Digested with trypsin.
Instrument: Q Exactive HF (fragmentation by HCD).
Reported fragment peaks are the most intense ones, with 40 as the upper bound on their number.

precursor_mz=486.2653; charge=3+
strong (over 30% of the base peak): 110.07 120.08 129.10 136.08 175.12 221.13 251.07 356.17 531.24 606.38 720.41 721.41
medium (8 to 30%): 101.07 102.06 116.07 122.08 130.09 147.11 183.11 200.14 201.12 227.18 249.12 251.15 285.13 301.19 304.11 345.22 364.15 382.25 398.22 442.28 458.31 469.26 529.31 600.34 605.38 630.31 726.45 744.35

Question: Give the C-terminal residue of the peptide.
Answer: Leucine or isoleucine (L/I).

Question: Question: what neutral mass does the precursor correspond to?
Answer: From (m/z − 1.00728) × 3 we get 1455.774 Da.

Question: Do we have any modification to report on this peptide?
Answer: No modifications to list.

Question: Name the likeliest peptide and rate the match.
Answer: KSDEAVNLAFHIL 99%

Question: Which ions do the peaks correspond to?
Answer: imm. E 102.06 | imm. H 110.07 | imm. F 120.08 | y2-H2O 227.18 | int AFH 356.17 | y3 382.25 | int FHI 398.22 | y4 529.31 | b5 531.24 | y5 600.34 | b6 630.31 | b7 744.35

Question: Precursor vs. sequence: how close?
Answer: Expected m/z 486.2647; deviation +1.3 ppm.

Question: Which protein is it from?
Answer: Choloylglycine hydrolase/NAAA C-terminal domain-containing protein (PMEA_00025239, A0AAU9XLN9, Pocillopora meandrina), residues 271 to 283; it is shared, with other genes numbering 1.

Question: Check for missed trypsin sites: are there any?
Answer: Uncut after K1; total 1.